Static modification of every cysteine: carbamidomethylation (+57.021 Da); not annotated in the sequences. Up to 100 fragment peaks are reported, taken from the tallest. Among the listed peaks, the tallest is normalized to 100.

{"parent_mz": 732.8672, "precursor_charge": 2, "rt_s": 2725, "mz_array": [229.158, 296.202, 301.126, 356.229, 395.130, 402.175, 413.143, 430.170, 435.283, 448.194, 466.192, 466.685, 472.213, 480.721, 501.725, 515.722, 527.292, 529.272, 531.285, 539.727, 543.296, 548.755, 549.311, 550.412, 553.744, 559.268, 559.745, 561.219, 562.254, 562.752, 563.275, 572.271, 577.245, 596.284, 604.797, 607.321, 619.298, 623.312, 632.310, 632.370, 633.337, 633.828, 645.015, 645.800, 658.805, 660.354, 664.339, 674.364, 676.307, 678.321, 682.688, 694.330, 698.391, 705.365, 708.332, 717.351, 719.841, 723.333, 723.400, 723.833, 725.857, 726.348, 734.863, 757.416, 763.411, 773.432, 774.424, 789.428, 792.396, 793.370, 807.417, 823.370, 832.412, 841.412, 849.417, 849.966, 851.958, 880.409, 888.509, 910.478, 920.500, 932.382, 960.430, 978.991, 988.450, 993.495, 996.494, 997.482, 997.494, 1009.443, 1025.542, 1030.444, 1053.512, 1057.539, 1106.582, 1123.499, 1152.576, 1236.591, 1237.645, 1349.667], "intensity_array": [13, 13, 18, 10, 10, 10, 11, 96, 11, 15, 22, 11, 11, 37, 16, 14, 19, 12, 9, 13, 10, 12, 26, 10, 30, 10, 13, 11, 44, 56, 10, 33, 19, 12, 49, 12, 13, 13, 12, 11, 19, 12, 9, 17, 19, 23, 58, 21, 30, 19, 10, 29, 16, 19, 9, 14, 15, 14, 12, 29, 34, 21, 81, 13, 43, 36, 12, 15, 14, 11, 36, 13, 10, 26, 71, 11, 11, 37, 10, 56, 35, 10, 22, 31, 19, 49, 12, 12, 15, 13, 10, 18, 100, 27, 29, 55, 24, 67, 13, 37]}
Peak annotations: y2 +IP = 229.158 | y6 = 789.428 | y7 +V = 888.509 | b3 +NEW = 430.170 | b4 +F = 577.245 | b5 +V = 676.307 | b6 +F = 823.370 | b7 +H = 960.430 | b7(2+) = 480.721 | b8 +Y = 1123.499 | b8(2+) = 562.254 | b9 +I = 1236.591 | b10 +I = 1349.667 | b3-NH3 = 413.143 | b7-NH3(2+) = 472.213 | b8-NH3(2+) = 553.744 | a3 = 402.175 | b8(2+) iso1 = 562.752
Possible identities:
1. NEWFVFHYIIP - very strong, 99%
Modified residues: none
Molecular formula: C75H97N15O16
Calculated monoisotopic mass: 1463.7238 Da
Precursor error: -2.7 ppm
Cleavages seen: 8 of 10
Residues whose order the peaks leave open: N1-W3
Likely co-fragmented peptide: ISLVGFGSWSVSAR, charge 2, m/z 733.39; its peaks: y6 = 705.365 | y7 = 792.396 | y8 = 849.417 | y9 = 996.494 | y10 = 1053.512 | y11 = 1152.576

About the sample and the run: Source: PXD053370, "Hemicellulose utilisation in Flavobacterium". The specimen is from Flavobacterium sp. F52. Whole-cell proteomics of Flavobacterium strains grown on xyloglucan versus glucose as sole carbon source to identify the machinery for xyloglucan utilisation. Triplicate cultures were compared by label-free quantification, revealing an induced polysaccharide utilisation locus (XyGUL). The proteins were cleaved with trypsin. Measured on Orbitrap Fusion.